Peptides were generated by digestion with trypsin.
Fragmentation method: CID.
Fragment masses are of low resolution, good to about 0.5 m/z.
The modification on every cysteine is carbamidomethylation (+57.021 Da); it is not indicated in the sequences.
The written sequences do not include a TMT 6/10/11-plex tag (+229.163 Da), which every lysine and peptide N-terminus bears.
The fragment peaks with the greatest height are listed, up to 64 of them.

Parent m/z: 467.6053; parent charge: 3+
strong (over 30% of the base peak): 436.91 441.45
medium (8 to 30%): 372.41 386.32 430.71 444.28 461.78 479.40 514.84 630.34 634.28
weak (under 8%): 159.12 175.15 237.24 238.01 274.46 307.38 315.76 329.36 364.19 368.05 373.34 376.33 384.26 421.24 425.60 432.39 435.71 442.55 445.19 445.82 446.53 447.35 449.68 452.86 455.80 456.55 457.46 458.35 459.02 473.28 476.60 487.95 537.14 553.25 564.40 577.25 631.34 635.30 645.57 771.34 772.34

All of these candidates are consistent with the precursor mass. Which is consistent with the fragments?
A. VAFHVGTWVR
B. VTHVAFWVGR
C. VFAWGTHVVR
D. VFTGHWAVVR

D

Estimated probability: 99%
Marked peaks: 386.32 (b5++), 630.34 (y5), 444.28 (y4), 634.28 (b4), 461.78 (p-H2O+++), 479.40 (b6++), 514.84 (b7++), 631.34 (y5 isotope), 771.34 (b5), 329.36 (b1), 384.26 (y6++), 564.40 (b8++), 635.30 (b4 isotope), 159.12 (imm. W), 445.19 (y4 isotope), 772.34 (b5 isotope)